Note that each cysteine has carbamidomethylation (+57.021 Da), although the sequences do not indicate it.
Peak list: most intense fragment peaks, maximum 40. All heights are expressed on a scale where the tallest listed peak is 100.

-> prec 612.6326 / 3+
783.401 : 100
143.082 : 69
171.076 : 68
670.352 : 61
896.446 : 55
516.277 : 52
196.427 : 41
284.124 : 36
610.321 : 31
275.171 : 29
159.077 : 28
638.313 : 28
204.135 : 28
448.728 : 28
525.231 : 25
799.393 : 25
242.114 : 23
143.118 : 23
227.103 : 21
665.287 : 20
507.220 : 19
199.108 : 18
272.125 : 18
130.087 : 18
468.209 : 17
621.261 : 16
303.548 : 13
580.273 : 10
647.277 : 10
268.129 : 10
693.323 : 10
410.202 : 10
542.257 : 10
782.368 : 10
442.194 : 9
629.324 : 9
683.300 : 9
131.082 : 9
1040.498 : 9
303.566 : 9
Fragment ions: y1-NH3 130.087, a2 131.082, internal AA 143.082, b2 159.077, internal GP[Oxidation] 171.076, internal P[Oxidation]P[Oxidation]-CO 199.108, y2 204.135, internal P[Oxidation]P[Oxidation] 227.103, internal GPS 242.114, internal P[Oxidation]GP 268.129, b3 272.125, y3 275.171, internal GP[Oxidation]P[Oxidation] 284.124, internal PP[Oxidation]GAA 410.202, b5 442.194, y10++ 448.728, internal P[Oxidation]P[Oxidation]GPS 468.209, y6 516.277, internal P[Oxidation]P[Oxidation]GPSG 525.231, b8-H2O 665.287, y8 670.352, b8 683.300, y9 783.401, y10 896.446, y12 1040.498
Likeliest peptide: TGP[Oxidation]P[Oxidation]GPSGISGP[Oxidation]P[Oxidation]GPP[Oxidation]GAAGK
Match confidence: outside chance
Not ruled out: TGP[Oxidation]P[Oxidation]GPSGISGPP[Oxidation]GP[Oxidation]P[Oxidation]GAAGK (outside chance)
These differ only in where the modification sits.

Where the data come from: Species sampled: Equus caballus. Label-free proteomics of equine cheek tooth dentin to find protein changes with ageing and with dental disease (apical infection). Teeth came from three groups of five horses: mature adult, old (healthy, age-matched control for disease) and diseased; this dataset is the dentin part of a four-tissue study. The proteins underwent trypsin digestion. MS instrument: Q Exactive HF.